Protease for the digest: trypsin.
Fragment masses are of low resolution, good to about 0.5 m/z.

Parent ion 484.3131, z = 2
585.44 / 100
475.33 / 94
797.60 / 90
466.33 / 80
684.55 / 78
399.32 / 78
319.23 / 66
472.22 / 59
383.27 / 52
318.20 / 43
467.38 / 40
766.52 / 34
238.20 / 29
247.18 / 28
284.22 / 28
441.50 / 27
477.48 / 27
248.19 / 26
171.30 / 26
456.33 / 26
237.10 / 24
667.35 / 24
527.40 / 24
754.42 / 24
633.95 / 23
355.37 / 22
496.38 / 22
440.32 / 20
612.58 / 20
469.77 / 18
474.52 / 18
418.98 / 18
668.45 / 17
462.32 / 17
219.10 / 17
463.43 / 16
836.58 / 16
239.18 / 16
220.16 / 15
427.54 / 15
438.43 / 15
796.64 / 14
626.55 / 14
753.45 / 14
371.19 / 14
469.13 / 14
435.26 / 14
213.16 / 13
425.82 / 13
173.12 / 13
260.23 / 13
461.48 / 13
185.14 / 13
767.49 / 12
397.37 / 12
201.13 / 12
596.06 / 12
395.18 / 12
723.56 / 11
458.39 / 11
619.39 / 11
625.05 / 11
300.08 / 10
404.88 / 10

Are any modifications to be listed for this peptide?
No reportable modification.

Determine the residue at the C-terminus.
Lysine, symbol K.

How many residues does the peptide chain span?
9 residues.

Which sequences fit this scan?
VALVLPDLK (very strong)

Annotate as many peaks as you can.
{"260.23": "y2", "472.22": "y4", "585.44": "y5", "684.55": "y6", "797.60": "y7", "399.32": "y7²⁺", "171.30": "b2", "284.22": "b3", "383.27": "b4", "496.38": "b5", "475.33": "prec-H2O²⁺"}

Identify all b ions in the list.
b2, b3, b4 and b5.

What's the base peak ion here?
The peak at m/z 585.44 is y5: the last 5 residues (LPDLK), charge 1+.

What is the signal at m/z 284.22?
At m/z 284.22 the ion is b3, which denotes the first 3 residues (VAL), charge 1+.